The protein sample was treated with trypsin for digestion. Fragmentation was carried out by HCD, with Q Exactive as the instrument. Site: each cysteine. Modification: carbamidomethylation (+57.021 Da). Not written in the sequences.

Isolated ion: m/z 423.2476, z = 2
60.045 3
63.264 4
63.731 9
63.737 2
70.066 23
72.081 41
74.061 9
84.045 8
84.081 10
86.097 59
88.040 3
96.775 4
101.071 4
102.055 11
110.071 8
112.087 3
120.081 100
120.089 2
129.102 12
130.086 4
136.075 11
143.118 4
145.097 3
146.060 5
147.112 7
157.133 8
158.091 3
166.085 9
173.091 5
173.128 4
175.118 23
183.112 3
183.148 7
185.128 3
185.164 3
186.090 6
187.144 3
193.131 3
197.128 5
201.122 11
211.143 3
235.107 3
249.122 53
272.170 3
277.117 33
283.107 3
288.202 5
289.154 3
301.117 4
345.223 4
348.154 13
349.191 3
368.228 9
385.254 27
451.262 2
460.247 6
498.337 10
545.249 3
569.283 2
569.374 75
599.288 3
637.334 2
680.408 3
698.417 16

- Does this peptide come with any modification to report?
  The answer is no.

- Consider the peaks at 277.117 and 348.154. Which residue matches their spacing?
  The spacing of 71.037 matches alanine (A), whose residue mass is 71.037.

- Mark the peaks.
  175.118 y1, 288.202 y2, 385.254 y3, 498.337 y4, 569.374 y5, 698.417 y6, 277.117 b2, 348.154 b3, 158.091 y1-NH3, 368.228 y3-NH3, 680.408 y6-H2O, 249.122 a2, 157.133 int AL-CO, 183.148 int LP-CO, 185.128 int AL, 211.143 int LP, 70.066 Imm-P, 84.045 Imm-E-H2O, 86.097 Imm-L/I, 102.055 Imm-E, 112.087 Imm-R-NH3, 120.081 Imm-F

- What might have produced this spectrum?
  FEALPLR
Posterior probability: 0.99

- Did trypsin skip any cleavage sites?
  Zero.

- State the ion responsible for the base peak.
  m/z 120.081 represents Imm-F, namely the immonium ion of phenylalanine.

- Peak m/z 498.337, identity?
  It is y4 at m/z 498.337: the last 4 residues (LPLR), charge 1+.

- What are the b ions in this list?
  b2 and b3.